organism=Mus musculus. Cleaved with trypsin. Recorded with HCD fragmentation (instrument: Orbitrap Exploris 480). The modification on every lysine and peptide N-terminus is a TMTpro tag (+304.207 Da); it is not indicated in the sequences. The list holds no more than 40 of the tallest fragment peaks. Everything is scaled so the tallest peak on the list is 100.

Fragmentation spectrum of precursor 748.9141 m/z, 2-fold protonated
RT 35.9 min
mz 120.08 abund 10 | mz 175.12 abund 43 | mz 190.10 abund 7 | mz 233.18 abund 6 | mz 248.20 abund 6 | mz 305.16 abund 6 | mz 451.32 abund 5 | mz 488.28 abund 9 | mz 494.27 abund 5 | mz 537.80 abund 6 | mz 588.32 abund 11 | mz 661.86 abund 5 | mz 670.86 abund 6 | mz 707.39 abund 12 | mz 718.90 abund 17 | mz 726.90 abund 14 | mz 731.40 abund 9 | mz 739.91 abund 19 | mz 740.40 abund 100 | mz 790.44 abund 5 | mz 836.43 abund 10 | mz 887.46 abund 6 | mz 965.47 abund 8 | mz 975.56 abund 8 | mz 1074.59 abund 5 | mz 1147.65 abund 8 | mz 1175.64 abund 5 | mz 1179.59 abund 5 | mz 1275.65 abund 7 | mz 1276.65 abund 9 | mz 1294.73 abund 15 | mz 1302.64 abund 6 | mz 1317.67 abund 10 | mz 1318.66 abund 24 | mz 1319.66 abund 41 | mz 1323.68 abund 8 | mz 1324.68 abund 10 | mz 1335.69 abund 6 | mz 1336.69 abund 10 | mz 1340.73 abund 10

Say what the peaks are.
F immonium = 120.08 | y1 = 175.12 | y2-NH3 = 305.16 | y4 = 494.27 | b7++ = 537.80 | b8++ = 588.32 | b9++ = 661.86 | y6 = 707.39 | p-H2O++ = 739.91 | p-NH3++ = 740.40 | b4 = 790.44 | y7 = 836.43 | b5-NH3 = 887.46 | y8 = 965.47 | b7 = 1074.59 | a8 = 1147.65 | b8 = 1175.64

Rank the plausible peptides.
1. AREENVATFR, near certain

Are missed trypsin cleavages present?
Missed after R2; count 1.

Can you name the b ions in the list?
b4, b7, b8 and b9.

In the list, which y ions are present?
y1, y4, y6, y7 and y8.